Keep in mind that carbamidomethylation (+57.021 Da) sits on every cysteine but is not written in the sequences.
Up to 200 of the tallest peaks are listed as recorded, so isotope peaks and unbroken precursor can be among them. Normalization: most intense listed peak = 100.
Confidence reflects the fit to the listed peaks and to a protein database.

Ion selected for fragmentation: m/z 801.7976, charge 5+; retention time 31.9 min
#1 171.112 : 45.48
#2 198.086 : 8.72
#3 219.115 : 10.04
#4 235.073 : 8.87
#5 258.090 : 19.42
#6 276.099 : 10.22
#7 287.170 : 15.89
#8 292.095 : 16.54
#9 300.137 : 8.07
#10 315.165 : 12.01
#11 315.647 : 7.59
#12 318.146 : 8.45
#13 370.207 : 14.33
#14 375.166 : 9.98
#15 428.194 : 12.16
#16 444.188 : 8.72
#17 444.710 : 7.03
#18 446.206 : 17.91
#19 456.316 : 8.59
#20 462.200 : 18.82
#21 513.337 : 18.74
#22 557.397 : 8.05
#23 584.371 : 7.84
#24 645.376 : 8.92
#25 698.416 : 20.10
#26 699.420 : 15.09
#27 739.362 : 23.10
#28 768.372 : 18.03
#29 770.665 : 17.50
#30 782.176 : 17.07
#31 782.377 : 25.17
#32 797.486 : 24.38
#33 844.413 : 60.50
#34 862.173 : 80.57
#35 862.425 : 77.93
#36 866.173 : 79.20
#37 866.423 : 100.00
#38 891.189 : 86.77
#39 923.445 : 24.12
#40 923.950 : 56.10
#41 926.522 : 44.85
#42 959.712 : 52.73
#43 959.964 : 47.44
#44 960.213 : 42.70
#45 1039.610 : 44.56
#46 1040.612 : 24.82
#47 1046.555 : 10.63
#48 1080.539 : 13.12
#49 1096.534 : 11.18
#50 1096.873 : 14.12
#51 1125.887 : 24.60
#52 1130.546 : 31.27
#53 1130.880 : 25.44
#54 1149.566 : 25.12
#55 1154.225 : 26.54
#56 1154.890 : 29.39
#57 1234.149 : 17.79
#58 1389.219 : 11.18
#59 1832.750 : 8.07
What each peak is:
171.112 → b(2)+
258.090 → int(GSM-H2O)
276.099 → int(GSM)
287.170 → a(4)+
300.137 → int(SMV-H2O)
315.165 → b(4)+
318.146 → int(SMV)
375.166 → int(PNY)
428.194 → b(5)-H2O+
446.206 → b(5)+
456.316 → y(4)+
513.337 → y(5)+
584.371 → y(6)+
645.376 → y(12)++
698.416 → y(7)+
699.420 → y(7)+ iso1
797.486 → y(8)+
926.522 → y(9)+
1039.610 → y(10)+
1040.612 → y(10)+ iso1
1046.555 → y(19)++
1130.546 → y(31)+++
1130.880 → y(31)+++ iso1
1154.225 → y(32)+++
Leading candidate: VAGSMVASGDM[Oxidation]AHATHPNYPERHEPGHLIEVNAGPVLK
How sure: favoured
Not ruled out: VAGSM[Oxidation]VASGDMAHATHPNYPERHEPGHLIEVNAGPVLK (outside chance)
The fragments leave the site open.
Observed mass: 4003.952 Da

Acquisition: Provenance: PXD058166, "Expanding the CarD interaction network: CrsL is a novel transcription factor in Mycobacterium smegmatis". This sample is of Mycolicibacterium smegmatis origin. FLAG pull-downs were used to find interaction partners of the essential transcription factor CarD and of ApeB in Mycobacterium smegmatis. Eluates from CarD-FLAG, ApeB-FLAG and untagged wild-type strains were analysed at exponential and stationary growth phase, one run each. The sample: material: cells; genotype: ApeB-FLAG; treatment: anhydrotetracycline induction; dose: 10 ng/mL anhydrotetracycline; time: stationary phase (24 h); medium: Middlebrook 7H9 with 0.2% glycerol and 0.05% Tween 80; extract: anti-FLAG immunoprecipitation eluate. Protein cleavage by trypsin. Tandem mass spectra were obtained on Orbitrap Fusion Lumos by means of HCD fragmentation.